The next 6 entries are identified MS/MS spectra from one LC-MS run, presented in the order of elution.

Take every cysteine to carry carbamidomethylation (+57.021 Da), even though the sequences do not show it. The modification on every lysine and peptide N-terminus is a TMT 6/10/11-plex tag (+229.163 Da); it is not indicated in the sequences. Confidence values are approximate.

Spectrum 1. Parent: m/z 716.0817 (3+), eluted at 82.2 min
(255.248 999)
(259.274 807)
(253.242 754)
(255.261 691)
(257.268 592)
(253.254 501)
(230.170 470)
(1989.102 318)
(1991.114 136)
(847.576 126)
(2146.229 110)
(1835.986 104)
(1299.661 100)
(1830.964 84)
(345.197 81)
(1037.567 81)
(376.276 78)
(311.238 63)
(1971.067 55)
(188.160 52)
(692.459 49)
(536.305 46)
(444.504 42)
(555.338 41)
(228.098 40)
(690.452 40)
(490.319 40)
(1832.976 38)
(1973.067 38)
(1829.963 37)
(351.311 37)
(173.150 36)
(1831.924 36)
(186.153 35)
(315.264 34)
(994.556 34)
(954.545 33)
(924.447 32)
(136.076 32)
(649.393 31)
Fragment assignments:
  136.076 immonium Y
  230.170 cleaved tag
  345.197 b1
  376.276 y1
  490.319 y2
  555.338 y5 2+
  847.576 y3
  1037.567 b5
  1299.661 b7
  2146.229 p
Best candidate: DYKGDFDKNK
Match probability: 0.90
Chemical formula: C86[13C]16H160N18[15N]4O27 | Bond coverage: 5 of 9 | Residues the ladder does not order: Y2-D5, F6-D7

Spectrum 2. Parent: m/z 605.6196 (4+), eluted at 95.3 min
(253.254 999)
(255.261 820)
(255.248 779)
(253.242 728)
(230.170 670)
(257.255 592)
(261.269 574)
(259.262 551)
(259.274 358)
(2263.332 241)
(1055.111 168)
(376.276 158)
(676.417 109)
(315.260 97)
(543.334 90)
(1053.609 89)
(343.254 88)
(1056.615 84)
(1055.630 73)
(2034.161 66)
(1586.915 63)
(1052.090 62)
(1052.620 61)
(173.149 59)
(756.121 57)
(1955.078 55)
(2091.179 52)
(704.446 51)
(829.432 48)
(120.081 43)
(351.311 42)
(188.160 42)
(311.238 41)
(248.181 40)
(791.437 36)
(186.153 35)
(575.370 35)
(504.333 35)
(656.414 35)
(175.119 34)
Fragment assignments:
  230.170 cleaved tag
  315.260 a1
  343.254 b1
  376.276 y1
  504.333 y2
  543.334 b3
  575.370 y3
  656.414 b4
  676.417 y4
  791.437 y5
Best candidate: LAEIEKEKDTAQK
Match probability: 0.90
Chemical formula: C96[13C]16H191N21[15N]4O32 | Bond coverage: 8 of 12 | Residues the ladder does not order: A2-E3, E5-K8

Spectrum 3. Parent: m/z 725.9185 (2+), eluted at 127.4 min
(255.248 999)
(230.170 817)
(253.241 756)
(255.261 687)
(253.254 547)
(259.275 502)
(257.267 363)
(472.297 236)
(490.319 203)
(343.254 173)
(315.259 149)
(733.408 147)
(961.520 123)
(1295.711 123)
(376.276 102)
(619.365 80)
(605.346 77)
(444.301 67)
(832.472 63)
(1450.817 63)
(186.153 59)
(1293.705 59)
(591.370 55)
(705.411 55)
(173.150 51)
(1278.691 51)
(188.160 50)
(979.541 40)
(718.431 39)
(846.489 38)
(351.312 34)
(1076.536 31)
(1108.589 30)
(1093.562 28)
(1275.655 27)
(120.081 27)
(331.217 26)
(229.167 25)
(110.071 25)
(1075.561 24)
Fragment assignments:
  120.081 immonium F
  230.170 cleaved tag
  315.259 a1
  343.254 b1
  376.276 y1
  444.301 a2
  472.297 b2
  490.319 y2
  591.370 a3
  605.346 y3
  619.365 b3
  705.411 a4
  718.431 y4
  733.408 b4
  832.472 y5
  846.489 b5
  961.520 b6
  979.541 y6
  1075.561 b7
  1108.589 y7
Best candidate: LEFNLDNK
Match probability: 0.99
Chemical formula: C60[13C]8H109N13[15N]2O19 | Bond coverage: 7 of 7 | Residues the ladder does not order: none

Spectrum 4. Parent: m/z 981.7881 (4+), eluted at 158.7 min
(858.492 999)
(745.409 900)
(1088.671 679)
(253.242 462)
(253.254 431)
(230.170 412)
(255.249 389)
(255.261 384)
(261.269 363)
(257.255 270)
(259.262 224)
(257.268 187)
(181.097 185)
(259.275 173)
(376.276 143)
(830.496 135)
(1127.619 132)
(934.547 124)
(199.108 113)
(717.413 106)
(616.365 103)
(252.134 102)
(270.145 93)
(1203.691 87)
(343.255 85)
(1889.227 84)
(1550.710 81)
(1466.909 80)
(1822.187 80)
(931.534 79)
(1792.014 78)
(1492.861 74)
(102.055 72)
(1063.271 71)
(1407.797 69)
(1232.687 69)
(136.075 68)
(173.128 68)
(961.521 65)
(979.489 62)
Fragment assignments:
  102.055 immonium E
  136.075 immonium Y
  230.170 cleaved tag
  252.134 internal PTA-H2O
  270.145 internal PTA
  343.255 b1
  376.276 y1
  616.365 b3
  717.413 a4
  745.409 b4
  830.496 a5
  858.492 b5
  1088.671 y5
  1127.619 b8
  1203.691 y6
Best candidate: LWSEIPTAISIEDYESNVSKDPEKEK
Match probability: 0.90
Chemical formula: C165[13C]16H287N35[15N]4O56 | Bond coverage: 8 of 25 | Residues the ladder does not order: W2-S3, P6-A8, I9-K20, P22-E25

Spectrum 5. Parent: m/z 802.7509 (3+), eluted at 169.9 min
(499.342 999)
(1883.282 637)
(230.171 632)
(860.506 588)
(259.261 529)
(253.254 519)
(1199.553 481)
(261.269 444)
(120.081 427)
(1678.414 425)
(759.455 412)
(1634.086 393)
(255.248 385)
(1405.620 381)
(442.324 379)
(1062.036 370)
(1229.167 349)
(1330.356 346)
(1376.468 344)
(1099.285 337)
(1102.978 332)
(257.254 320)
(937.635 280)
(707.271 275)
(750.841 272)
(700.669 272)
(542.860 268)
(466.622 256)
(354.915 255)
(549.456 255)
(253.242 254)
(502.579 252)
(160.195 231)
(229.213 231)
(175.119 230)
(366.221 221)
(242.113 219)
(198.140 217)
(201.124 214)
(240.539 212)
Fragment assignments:
  120.081 immonium F
  175.119 y1
  230.171 cleaved tag
  442.324 b2
  499.342 b3
  759.455 b5
  860.506 b6
  1199.553 y11
Best candidate: VLGPYTFSIGDTTGLSTYER
Match probability: 0.90
Chemical formula: C106[13C]4H169N24[15N]O35 | Bond coverage: 6 of 19 | Residues the ladder does not order: V1-L2, P4-Y5, F7-I9, G10-E19

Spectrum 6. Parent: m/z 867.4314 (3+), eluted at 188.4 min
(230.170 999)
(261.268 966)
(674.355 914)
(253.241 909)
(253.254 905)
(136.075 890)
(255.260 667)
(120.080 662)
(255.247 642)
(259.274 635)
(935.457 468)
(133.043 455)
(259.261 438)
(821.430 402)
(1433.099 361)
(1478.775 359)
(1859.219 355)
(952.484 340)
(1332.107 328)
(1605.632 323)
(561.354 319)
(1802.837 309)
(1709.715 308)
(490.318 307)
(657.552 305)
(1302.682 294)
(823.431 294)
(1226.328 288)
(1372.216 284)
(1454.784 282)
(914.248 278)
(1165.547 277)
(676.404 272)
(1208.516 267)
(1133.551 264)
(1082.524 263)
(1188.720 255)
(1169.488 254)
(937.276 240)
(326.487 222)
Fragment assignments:
  120.080 immonium F
  133.043 immonium C(cam)
  230.170 cleaved tag
  490.318 y2
  561.354 y3
  674.355 b4
  821.430 b5
  823.431 y5
  935.457 b6
  952.484 y6
  1165.547 b8
Best candidate: TIDDFNETCPLLEMMANK
Match probability: 0.90
Chemical formula: C106[13C]8H184N24[15N]2O36S3 | Bond coverage: 8 of 17 | Residues the ladder does not order: T1-D4, E7-T8, C9-L12, N17-K18

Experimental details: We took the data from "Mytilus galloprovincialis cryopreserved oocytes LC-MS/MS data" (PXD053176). Sample: Mytilus galloprovincialis. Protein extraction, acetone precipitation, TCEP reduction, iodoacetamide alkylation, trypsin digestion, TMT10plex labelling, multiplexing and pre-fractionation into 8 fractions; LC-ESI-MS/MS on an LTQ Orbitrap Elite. Recorded for this sample: material: oocytes; multiplexed conditions: seawater control, DMSO 1.5 M, ethylene glycol 1.5 M, each cryoprotectant with flash freezing or monitored slow freezing; fraction: 5. Proteins were proteolysed with trypsin. Note that the instrument was LTQ Orbitrap Elite.